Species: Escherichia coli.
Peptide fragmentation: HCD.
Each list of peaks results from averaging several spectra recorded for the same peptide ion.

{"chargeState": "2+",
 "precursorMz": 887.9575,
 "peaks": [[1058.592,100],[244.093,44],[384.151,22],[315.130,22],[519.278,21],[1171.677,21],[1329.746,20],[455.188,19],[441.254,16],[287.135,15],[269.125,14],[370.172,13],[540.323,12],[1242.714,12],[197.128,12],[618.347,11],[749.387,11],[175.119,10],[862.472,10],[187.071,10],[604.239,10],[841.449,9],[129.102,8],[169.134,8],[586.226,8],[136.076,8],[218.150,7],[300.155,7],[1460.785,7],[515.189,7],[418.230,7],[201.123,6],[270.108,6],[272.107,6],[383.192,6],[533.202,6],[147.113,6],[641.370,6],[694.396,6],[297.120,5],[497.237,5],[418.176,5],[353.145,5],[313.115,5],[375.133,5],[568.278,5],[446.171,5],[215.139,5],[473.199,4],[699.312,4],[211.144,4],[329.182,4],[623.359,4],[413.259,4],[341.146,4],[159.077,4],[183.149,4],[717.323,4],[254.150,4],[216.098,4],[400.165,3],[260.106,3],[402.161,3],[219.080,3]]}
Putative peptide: ADGAMSALPVLMVTAEAK (firm)
Mods: none
Chemical formula: C76H131N19O25S2
Calculated monoisotopic mass: 1773.9005 Da
Cleavages seen: 14 of 17
Protein match: Chemotaxis protein CheY (cheY, P0AE67)
Residues: 74-91
Annotated peaks: y1-H2O (129.102), y1 (147.113), a2 (159.077), int. PV-CO (169.134), int. LP-CO (183.149), b2 (187.071), int. PV (197.128), y2-NH3 (201.123), int. LP (211.144), a3 (216.098), y2 (218.150), int. MS (219.080), b3 (244.093), int. GAM (260.106), a4 (287.135), b4-H2O (297.120), b4 (315.130), y3-H2O (329.182), int. DGAM (375.133), a5 (418.176), y4 (418.230), int. PVLM (441.254), b5 (446.171), b6-H2O (515.189), y5 (519.278), b6 (533.202), int. PVLMV (540.323), b7-H2O (586.226), b7 (604.239), y6 (618.347), int. PVLMVT (641.370), b8-H2O (699.312), b8 (717.323), y7 (749.387), y8 (862.472), y10 (1058.592), y11 (1171.677), y12 (1242.714), y13 (1329.746), y14 (1460.785)